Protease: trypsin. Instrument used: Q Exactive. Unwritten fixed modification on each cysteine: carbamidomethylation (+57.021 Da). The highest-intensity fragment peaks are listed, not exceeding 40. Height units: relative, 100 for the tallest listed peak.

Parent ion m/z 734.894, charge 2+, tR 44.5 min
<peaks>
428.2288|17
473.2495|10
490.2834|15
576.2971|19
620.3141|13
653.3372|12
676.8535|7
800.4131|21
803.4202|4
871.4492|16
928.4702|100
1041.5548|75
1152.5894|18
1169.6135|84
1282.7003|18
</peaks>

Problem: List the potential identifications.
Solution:
1. WIQLGAFYPFAR | near certain

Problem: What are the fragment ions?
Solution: b3+ = 428.23, y4-NH3+ = 473.25, y4+ = 490.28, y5+ = 653.34, y6+ = 800.41, y7+ = 871.45, y8+ = 928.47, y9+ = 1041.55, y10-NH3+ = 1152.59, y10+ = 1169.61, y11+ = 1282.70

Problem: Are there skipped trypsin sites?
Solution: None present.

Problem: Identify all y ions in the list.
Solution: y4, y5, y6, y7, y8, y9, y10 and y11.

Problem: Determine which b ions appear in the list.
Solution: b3.